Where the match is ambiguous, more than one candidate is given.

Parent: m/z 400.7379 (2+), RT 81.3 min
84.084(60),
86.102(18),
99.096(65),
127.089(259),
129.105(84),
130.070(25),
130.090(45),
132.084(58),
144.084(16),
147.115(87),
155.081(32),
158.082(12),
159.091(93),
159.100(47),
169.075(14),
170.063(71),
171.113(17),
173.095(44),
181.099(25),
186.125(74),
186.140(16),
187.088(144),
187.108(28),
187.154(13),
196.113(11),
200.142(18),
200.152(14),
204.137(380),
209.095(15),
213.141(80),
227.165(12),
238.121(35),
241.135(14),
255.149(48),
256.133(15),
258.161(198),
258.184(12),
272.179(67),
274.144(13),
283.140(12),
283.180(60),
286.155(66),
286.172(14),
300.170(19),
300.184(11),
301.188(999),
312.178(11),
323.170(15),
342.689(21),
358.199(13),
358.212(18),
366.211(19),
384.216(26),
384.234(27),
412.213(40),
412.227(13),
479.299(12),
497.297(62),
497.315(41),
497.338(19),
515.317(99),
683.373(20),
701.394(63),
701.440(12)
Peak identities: 147.115 y1 +K, 204.137 y2 +G, 301.188 y3 +P, 515.317 y5 +LT, 258.161 y5++, 701.394 y6 +W, 286.155 b2 +VW, 186.125 y2-H2O, 187.108 y2-NH3, 497.315 y5-H2O, 342.689 y6-NH3++, 155.081 internal PG, 300.170 internal WL, 159.091 imm(W)
Best match: VWLTPGK - 95%
PTMs: none | Molecular formula: C39H61N9O9 | Monoisotopic mass: 799.4592 Da | Intensity explained: 55% | Bonds covered: 5 of 6 | Protein match: Small ribosomal subunit protein uS9 (rpsI, P66637) | Organism: Helicobacter pylori | Observed mass: 799.461 Da | Residues whose order the peaks leave open: L3-T4

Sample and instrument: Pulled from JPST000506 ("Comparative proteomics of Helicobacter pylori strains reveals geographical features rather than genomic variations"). Sample conditions: organism: Helicobacter pylori. For digestion, trypsin was used.